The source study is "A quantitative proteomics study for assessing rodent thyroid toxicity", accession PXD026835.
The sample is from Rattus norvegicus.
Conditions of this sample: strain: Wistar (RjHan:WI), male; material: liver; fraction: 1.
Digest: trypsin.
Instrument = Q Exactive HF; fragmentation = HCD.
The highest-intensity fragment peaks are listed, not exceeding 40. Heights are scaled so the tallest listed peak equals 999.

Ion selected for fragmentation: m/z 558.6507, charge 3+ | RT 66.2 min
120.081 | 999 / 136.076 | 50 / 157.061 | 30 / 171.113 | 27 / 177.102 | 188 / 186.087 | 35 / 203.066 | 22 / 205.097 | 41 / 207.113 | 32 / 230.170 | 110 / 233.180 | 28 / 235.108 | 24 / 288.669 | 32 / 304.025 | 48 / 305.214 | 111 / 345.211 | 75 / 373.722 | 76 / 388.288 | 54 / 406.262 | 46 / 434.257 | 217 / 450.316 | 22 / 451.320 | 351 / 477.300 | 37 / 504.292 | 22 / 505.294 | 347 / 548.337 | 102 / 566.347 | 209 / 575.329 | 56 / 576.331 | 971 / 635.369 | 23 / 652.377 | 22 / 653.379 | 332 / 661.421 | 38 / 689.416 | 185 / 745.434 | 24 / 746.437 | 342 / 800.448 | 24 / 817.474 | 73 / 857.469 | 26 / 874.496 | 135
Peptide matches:
1) [+304.2071]-EAALGAGFSDK[+304.2071], 0.99
Mods: a TMTpro tag on the N-terminus and a TMTpro tag on K11
Theoretical neutral mass: 1672.9281 Da
Precursor mass error: +1.3 ppm
Backbone bonds with an ion: 10 of 10
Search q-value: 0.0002
Source protein: Trifunctional enzyme subunit beta, mitochondrial (Hadhb, Q60587)
Protein positions: 119-129
Organism: Rattus norvegicus
Ion assignments: 451.320 -> y1, 566.347 -> y2, 653.379 -> y3, 800.448 -> y4, 857.469 -> y5, 434.257 -> b1, 505.294 -> b2, 576.331 -> b3, 689.416 -> b4, 746.437 -> b5, 817.474 -> b6, 874.496 -> b7, 635.369 -> y3-H2O, 406.262 -> a1, 477.300 -> a2, 548.337 -> a3, 661.421 -> a4, 171.113 -> int LG, 177.102 -> int GF-CO, 186.087 -> int GAG, 203.066 -> int SD, 205.097 -> int GF, 207.113 -> int FS-CO, 235.108 -> int FS, 120.081 -> immonium F, 305.214 -> whole tag